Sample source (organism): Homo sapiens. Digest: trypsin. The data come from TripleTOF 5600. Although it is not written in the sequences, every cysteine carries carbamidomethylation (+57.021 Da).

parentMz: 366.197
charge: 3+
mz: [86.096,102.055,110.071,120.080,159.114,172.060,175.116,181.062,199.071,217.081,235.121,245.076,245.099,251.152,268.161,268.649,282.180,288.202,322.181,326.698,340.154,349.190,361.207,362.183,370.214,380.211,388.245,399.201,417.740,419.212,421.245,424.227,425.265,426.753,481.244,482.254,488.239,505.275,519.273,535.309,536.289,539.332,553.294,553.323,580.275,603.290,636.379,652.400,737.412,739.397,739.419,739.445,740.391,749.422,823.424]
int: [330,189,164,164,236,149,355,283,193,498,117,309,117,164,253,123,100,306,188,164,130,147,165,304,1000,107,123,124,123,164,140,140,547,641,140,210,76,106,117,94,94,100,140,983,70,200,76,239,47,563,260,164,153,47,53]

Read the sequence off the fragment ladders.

The precursor at m/z 366.197 with charge 3+ has a neutral mass of 1095.569 Da.

y-ion series, C-terminus onward, starting at 19.018 (water plus a proton):
y1 175.116: +156.098 = R
y2 288.202: +113.086 = L/I
y3 425.265: +137.063 = H
y4 553.323: +128.058 = Q
y5 652.400: +99.077 = V
y6 739.419: +87.019 = S
Delta (MH+ - last y): 357.16 = a gap, left open

Putting the steps together: <357.16>SVQHLR. This is not a full sequence. Read L as L or I.

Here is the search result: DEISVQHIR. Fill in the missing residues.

Gap 357.16 -> DEI (357.154)
Peptide mass: 1095.567 Da (calculated).

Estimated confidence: very high
Marked peaks: 175.116 (y1), 288.202 (y2), 425.265 (y3), 553.323 (y4), 652.400 (y5), 326.698 (y5^2+), 739.419 (y6), 370.214 (y6^2+), 426.753 (y7^2+), 245.076 (b2), 535.309 (y4-18), 536.289 (y4-17), 268.649 (y4-17^2+), 361.207 (y6-18^2+), 340.154 (b3-18), 217.081 (a2), 251.152 (int HI), 86.096 (Imm-L/I), 102.055 (Imm-E), 110.071 (Imm-H)